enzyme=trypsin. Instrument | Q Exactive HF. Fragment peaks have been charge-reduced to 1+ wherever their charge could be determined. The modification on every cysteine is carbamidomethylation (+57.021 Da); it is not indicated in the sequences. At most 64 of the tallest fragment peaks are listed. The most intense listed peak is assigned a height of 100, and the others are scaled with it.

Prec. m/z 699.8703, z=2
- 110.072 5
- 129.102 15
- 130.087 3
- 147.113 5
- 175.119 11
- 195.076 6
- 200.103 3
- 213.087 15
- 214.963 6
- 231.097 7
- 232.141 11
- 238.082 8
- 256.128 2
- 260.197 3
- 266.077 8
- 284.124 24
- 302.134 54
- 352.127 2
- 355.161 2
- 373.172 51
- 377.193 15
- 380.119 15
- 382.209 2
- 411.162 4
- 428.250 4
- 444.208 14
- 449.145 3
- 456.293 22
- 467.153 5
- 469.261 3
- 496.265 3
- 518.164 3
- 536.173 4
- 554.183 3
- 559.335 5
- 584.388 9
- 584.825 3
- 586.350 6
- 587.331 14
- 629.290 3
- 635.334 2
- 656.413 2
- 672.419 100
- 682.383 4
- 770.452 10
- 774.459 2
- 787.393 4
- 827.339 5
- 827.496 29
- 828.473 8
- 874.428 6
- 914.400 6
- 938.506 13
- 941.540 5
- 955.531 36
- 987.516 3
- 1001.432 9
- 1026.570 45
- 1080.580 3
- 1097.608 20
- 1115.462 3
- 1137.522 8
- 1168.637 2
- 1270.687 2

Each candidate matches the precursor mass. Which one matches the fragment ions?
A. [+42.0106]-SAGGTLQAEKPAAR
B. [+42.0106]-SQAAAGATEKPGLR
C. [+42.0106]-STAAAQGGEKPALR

C ([+42.0106]-STAAAQGGEKPALR).

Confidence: almost certain, 99%
Identified fragments: 175.119 y1 | 456.293 y4 | 584.388 y5 | 770.452 y7 | 955.531 y9 | 1026.570 y10 | 1097.608 y11 | 1168.637 y12 | 584.825 y12(2+) | 231.097 b2 | 302.134 b3 | 373.172 b4 | 444.208 b5 | 629.290 b7 | 938.506 y9-17 | 469.261 y9-18(2+) | 1080.580 y11-17 | 213.087 b2-18 | 284.124 b3-18 | 355.161 b4-18 | 200.103 int. AQ